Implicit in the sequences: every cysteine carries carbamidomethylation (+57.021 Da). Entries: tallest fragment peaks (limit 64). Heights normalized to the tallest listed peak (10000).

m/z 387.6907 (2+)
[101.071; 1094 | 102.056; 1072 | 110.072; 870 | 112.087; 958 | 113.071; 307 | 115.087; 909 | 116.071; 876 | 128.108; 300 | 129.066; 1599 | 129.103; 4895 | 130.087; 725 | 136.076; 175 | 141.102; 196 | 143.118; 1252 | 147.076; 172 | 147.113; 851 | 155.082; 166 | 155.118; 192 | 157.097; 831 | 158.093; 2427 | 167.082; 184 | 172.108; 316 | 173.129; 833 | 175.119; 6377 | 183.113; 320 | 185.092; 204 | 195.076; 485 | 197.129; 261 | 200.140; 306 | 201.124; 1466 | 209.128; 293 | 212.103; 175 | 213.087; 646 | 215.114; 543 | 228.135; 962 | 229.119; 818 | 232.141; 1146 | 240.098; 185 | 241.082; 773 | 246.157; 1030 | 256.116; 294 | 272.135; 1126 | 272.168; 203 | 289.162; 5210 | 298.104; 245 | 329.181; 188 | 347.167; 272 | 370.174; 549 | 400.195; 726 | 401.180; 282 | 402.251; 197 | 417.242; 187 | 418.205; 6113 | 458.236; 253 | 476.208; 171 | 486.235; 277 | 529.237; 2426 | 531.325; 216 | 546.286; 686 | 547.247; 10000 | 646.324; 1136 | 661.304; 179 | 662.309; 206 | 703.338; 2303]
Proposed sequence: QVEDAGR
ID confidence: 90%
Molecular formula: C30H51N11O13
Precursor mass error: +0.1 ppm
Backbone bonds with an ion: 4 of 6
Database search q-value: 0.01
Source protein: Fin bud initiation factor homolog (FIBIN, Q8TAL6)
Observed mass: 773.367 Da
Ions assigned:
175.12 y1
232.14 y2
418.21 y4
547.25 y5
228.14 b2
158.09 y1-NH3
215.11 y2-NH3
400.20 y4-H2O
401.18 y4-NH3
529.24 y5-H2O
101.07 a1
200.14 a2
329.18 a3
129.07 int(AG)
201.12 int(VE-CO)
229.12 int(VE)
102.06 immonium E
112.09 immonium R-NH3

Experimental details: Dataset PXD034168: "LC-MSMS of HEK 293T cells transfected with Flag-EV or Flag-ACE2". Organism of origin: Homo sapiens. Conditions of this sample: strain: HEK293T; material: cell lysate; genotype: Flag-ACE2 overexpression; treatment: bait: Flag-ACE2; extract: anti-FLAG M2 immunoprecipitation, whole gel lane. Peptides were generated by digestion with trypsin. The peptide ions were fragmented by HCD; the mass spectrometer was Q Exactive HF.